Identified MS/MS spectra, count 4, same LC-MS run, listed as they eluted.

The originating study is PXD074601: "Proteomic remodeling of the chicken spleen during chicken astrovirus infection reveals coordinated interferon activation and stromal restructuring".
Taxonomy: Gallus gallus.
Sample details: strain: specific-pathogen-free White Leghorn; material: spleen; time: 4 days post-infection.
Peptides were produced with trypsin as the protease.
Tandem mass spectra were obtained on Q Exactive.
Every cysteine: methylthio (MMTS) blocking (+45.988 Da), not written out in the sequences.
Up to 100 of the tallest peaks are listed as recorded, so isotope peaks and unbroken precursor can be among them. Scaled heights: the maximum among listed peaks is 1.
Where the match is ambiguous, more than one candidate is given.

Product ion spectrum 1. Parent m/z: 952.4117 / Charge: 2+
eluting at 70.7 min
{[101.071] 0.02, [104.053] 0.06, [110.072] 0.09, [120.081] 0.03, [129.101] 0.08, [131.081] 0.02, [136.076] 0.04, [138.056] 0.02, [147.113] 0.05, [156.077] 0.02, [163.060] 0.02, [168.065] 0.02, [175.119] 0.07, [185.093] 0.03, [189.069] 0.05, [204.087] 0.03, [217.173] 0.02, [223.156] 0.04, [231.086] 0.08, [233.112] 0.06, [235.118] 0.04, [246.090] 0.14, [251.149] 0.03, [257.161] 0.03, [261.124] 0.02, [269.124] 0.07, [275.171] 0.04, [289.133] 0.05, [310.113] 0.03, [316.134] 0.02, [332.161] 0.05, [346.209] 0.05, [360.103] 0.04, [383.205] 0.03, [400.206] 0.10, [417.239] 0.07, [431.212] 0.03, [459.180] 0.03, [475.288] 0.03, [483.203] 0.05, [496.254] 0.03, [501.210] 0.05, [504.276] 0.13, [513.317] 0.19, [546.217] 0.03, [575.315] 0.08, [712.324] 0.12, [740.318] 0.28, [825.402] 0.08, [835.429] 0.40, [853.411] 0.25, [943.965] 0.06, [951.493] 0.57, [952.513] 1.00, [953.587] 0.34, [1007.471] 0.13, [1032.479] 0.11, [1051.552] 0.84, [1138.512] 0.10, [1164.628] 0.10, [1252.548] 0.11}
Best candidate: MGGATTMNMGDPYASAAQK isolated at M+2, 0.98
Modified residues: none; Theoretical neutral mass: 1900.8118 Da; Share of listed intensity explained: 25%; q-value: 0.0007; Stretches of unproven order: M1-G2, A4-M7, G10-D11, P12-Y13
Peak labels: 101.071 is immonium Q, 104.053 is immonium M, 129.101 is y1-18, 136.076 is immonium Y, 147.113 is y1, 189.069 is b2, 246.090 is b3, 257.161 is y2-18, 275.171 is y2, 332.161 is int. PYA, 346.209 is y3, 417.239 is y4, 501.210 is b6-18, 504.276 is y5, 575.315 is y6, 835.429 is y8, 1007.471 is y10, 1138.512 is y11, 1252.548 is y12

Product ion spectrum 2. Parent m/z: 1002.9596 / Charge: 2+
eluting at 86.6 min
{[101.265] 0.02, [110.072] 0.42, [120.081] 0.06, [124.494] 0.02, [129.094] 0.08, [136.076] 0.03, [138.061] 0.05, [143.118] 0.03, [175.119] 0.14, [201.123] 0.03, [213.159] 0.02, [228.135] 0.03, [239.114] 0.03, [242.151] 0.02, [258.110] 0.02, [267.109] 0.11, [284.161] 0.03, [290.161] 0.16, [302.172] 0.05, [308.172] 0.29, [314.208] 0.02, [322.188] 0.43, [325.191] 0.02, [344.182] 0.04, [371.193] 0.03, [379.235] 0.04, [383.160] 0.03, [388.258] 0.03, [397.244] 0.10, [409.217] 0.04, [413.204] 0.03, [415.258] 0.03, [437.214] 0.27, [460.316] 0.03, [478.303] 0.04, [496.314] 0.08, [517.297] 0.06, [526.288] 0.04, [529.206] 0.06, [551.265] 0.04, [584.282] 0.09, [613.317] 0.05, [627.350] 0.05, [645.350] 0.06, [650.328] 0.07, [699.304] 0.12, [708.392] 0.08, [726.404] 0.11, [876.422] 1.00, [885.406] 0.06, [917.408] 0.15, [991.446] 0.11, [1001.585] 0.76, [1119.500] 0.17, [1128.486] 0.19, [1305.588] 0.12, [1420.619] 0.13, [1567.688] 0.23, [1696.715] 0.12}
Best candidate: GLHEFDSVQDPEVNDFR isolated at M+1, 0.99
Modified residues: none; Theoretical neutral mass: 2002.9021 Da; Share of listed intensity explained: 69%; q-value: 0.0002; Stretches of unproven order: G1-L2, S7-V8, P11-E12
Peak labels: 110.072 is immonium H, 120.081 is immonium F, 143.118 is a2, 175.119 is y1, 228.135 is int. VQ, 239.114 is int. HE-28, 267.109 is int. HE, 290.161 is b3-18, 308.172 is b3, 322.188 is y2, 409.217 is a4, 437.214 is b4, 529.206 is int. HEFD, 551.265 is y4, 584.282 is b5, 650.328 is y5, 699.304 is b6, 876.422 is y7, 885.406 is b8, 917.408 is y15^2+, 991.446 is y8, 1119.500 is y9, 1128.486 is b10, 1305.588 is y11, 1420.619 is y12, 1567.688 is b14, 1696.715 is y14

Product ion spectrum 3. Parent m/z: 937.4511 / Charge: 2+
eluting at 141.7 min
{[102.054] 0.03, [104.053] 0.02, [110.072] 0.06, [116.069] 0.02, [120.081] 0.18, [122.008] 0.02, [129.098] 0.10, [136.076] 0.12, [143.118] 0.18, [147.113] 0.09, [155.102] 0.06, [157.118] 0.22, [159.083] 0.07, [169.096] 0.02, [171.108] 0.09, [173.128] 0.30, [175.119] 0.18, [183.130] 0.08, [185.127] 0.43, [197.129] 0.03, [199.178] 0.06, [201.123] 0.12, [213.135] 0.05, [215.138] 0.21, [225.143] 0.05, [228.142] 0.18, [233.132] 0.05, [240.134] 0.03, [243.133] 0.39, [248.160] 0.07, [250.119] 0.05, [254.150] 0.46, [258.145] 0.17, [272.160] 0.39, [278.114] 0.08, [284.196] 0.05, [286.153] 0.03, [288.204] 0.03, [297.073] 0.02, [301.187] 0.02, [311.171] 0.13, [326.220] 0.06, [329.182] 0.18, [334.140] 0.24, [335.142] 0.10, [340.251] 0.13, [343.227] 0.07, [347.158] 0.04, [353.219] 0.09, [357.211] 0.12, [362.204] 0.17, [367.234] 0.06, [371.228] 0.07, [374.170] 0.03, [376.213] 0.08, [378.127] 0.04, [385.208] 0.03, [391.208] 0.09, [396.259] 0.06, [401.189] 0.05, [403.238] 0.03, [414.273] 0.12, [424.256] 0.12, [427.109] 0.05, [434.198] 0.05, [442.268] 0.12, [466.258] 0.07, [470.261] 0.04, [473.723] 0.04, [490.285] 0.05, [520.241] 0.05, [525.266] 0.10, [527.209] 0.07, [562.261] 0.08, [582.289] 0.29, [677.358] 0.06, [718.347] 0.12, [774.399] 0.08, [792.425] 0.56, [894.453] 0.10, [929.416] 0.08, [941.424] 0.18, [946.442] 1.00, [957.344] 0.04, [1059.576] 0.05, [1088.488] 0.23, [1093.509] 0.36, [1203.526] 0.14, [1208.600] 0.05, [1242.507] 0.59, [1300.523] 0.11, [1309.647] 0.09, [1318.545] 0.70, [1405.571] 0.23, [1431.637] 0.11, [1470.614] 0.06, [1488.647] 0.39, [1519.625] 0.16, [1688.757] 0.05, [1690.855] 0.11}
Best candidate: IASIGIN[+0.9840]DFCPLGYNTK isolated at M+1, 0.90
Modified residues: deamidation on N7; Theoretical neutral mass: 1871.8798 Da; Share of listed intensity explained: 43%; Stretches of unproven order: I1-A2, P11-L12
Peak labels: 120.081 is immonium F, 136.076 is immonium Y, 147.113 is y1, 185.127 is b2, 240.134 is int. SIG-18, 248.160 is y2, 254.150 is b3-18, 258.145 is int. SIG, 272.160 is b3, 284.196 is int. IGI, 329.182 is int. ASIG, 362.204 is y3, 367.234 is b4-18, 371.228 is int. SIGI, 378.127 is int. N[+0.9840]DF, 414.273 is a5, 424.256 is b5-18, 442.268 is b5, 525.266 is y4, 582.289 is y5, 677.358 is y6-18, 792.425 is y7, 941.424 is y8, 1088.488 is y9, 1203.526 is y10, 1300.523 is y11-18, 1318.545 is y11, 1431.637 is y12, 1488.647 is y13, 1688.757 is y15

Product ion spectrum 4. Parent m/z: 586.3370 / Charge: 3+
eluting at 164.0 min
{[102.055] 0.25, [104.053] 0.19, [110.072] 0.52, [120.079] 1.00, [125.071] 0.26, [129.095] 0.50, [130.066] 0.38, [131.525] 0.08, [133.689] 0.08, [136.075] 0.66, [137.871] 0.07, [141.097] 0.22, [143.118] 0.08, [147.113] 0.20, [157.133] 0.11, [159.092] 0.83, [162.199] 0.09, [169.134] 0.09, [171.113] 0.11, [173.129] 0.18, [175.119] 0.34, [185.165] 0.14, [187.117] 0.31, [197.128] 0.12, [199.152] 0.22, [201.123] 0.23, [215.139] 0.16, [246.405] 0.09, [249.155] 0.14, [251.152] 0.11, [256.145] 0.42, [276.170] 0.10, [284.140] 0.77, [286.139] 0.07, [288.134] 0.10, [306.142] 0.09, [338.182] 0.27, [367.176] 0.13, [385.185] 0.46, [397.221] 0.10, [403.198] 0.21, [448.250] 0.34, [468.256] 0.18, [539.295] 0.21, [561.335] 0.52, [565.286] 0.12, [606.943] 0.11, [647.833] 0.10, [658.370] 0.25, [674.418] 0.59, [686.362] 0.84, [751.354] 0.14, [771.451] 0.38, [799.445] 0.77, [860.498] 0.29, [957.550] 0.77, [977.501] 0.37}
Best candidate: RPVDAFLPWLLSSVR isolated at M+1, 0.99
Modified residues: none; Theoretical neutral mass: 1754.9832 Da; Share of listed intensity explained: 56%; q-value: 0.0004; Stretches of unproven order: R1-D4, S12-V14
Peak labels: 120.079 is immonium F, 159.092 is immonium W, 169.134 is int. PV-28, 173.129 is int. LS-28, 175.119 is y1, 197.128 is int. PV, 201.123 is int. LS, 256.145 is int. PW-28, 284.140 is int. PW, 286.139 is int. VDA, 397.221 is int. LPW, 448.250 is y4, 468.256 is b4, 539.295 is b5, 561.335 is y5, 658.370 is a6, 674.418 is y6, 686.362 is b6, 771.451 is a7, 799.445 is b7, 860.498 is y7, 957.550 is y8